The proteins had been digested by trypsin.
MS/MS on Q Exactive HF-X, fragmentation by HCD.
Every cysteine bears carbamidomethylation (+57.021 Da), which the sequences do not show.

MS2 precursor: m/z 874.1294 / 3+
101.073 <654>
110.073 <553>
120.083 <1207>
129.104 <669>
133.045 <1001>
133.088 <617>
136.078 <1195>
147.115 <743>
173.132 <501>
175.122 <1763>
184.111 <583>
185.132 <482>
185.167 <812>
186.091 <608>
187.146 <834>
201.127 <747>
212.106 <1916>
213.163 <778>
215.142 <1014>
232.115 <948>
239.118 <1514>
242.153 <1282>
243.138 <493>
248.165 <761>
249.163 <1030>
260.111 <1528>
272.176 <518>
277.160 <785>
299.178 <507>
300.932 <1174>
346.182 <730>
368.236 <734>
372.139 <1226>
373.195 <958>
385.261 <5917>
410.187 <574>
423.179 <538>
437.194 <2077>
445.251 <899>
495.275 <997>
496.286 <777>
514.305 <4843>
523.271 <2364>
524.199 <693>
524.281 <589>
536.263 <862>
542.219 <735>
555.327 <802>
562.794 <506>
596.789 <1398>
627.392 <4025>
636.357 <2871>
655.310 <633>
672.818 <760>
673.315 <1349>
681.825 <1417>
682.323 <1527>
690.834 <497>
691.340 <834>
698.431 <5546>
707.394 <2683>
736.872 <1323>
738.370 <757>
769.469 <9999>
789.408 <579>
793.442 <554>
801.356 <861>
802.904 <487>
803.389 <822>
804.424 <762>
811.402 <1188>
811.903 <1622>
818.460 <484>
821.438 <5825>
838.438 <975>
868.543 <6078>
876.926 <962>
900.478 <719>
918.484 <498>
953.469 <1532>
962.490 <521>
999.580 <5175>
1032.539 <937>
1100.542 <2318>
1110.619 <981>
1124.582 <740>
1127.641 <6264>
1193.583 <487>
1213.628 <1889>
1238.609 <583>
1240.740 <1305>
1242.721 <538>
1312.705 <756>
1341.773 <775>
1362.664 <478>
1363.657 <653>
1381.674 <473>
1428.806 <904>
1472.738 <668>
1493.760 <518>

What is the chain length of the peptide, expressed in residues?
The peptide is 24 residues long.

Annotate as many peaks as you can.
{"y1 +R": 175.12, "y3 +PI": 385.26, "y4 +E": 514.31, "y5 +L": 627.39, "y6 +A": 698.43, "y7 +A": 769.47, "y8 +V": 868.54, "y9 +M": 999.58, "y10 +Q": 1127.64, "y12 +TI": 1341.77, "y13 +S": 1428.81, "y16++ +PNC": 900.48, "b2 +TH": 239.12, "b4 +NG": 410.19, "b5 +I": 523.27, "b6 +I": 636.36, "b7 +A": 707.39, "b8 +N": 821.44, "b10 +PN": 1032.54, "b11++ +C": 596.79, "b13++ +ST": 690.83, "b15++ +IQ": 811.40, "b16++ +M": 876.93, "y3-NH3": 368.24, "y10-NH3": 1110.62, "b13-H2O++": 681.83, "b13-NH3++": 682.32, "b14-H2O++": 738.37, "b18-NH3++": 953.47, "a5": 495.28, "a8": 793.44, "internal NP-CO": 184.11, "internal IA": 185.13, "internal AN": 186.09, "internal TI-CO": 187.15, "internal NP": 212.11, "internal TI": 215.14, "internal QM-CO": 232.12, "internal IQ": 242.15, "internal LE": 243.14, "internal QM": 260.11, "internal IAN": 299.18, "internal PNC": 372.14, "internal IQM": 373.20, "Q immonium": 101.07, "H immonium": 110.07, "C(cam) immonium": 133.05, "b13++ 13C": 691.34, "b15++ 13C": 811.90}

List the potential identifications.
THNGIIANPNCSTIQMVAALEPIR 99%
Likely also present: IYCVLFDESQFVTK, 2+, precursor 874.95. Ions: y1 147.12, y2 248.17, b2 277.16, b3 437.19, b4 536.26, y7 838.44, y9 1100.54, y10 1213.63, y11 1312.71, y12 1472.74